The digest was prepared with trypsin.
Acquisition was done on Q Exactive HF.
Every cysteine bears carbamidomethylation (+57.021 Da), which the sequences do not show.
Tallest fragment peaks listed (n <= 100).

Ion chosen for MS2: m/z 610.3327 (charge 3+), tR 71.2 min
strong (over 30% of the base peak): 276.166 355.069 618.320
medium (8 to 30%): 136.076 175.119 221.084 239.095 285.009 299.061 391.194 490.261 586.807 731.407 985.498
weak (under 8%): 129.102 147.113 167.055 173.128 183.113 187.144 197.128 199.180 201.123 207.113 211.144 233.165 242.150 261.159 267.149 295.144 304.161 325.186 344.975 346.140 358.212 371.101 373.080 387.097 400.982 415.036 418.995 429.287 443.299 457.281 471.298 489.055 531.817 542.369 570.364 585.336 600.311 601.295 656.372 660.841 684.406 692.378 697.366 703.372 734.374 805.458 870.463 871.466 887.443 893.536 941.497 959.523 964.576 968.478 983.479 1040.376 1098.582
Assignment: VPLFINEGDLIQVDTR
Confidence: 0.99
Runners-up: n/a
Modifications: none
Calculated monoisotopic mass: 1827.9731 Da
Explained intensity: 37%
Cleavages seen: 12 of 15
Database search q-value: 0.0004
Order not fixed by the main ion series: V1-P2, L3-F4, E7-G8
Peak assignments: 175.119 y1; 197.128 b2; 276.166 y2; 358.212 internal PLF; 391.194 y3; 429.287 a4; 457.281 b4; 471.298 internal PLFI; 490.261 y4; 542.369 a5; 570.364 b5; 585.336 internal PLFIN; 600.311 y5-18; 601.295 y5-17; 618.320 y5; 684.406 b6; 731.407 y6; 870.463 b8; 941.497 y8-18; 959.523 y8; 968.478 b9-17; 985.498 b9; 1098.582 b10